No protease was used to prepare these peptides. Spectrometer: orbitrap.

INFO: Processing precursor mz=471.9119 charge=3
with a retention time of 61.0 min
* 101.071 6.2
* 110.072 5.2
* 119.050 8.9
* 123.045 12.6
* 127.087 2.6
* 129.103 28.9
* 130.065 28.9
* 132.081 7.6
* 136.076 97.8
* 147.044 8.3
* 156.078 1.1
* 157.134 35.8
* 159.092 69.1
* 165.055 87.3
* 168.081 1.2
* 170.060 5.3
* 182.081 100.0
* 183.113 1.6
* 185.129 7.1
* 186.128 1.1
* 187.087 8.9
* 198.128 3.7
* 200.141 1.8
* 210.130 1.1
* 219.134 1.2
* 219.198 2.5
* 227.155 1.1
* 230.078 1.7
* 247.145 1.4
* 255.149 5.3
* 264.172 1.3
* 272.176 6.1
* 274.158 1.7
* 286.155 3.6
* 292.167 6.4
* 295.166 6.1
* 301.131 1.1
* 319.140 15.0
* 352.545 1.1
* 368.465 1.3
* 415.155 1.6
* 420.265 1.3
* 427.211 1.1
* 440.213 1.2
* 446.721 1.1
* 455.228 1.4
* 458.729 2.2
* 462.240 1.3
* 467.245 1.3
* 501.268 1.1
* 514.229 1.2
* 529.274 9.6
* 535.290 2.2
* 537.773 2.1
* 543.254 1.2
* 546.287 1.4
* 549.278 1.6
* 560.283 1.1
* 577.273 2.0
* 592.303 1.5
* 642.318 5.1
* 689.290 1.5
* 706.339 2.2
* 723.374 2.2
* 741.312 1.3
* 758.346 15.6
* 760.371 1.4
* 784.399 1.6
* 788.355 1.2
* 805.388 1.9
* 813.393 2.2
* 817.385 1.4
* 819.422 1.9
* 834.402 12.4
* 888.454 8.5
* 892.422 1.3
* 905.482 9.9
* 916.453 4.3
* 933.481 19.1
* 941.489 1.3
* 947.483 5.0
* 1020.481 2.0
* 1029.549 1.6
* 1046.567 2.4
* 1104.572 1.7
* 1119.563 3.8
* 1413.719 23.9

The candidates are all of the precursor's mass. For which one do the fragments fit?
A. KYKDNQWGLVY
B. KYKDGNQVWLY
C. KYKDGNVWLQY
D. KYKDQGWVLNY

KYKDGNQVWLY, choice B. The b and y ion matches total 5 for A, 11 for B, 7 for C and 4 for D.

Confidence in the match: 0.99
Matched peaks: 182.081 is y1+ +Y, 295.166 is y2+ +L, 292.167 is b2+ +KY, 420.265 is b3+ +K, 535.290 is b4+ +D, 592.303 is b5+ +G, 834.402 is b7+ +NQ, 933.481 is b8+ +V, 467.245 is b8++, 1119.563 is b9+ +W, 560.283 is b9++, 805.388 is y6-NH3+, 274.158 is b2-H2O+, 817.385 is b7-NH3+, 916.453 is b8-NH3+, 458.729 is b8-NH3++, 264.172 is a2+, 905.482 is a8+, 1413.719 is p+, 286.155 is int(VW), 101.071 is immonium Q, 136.076 is immonium Y, 159.092 is immonium W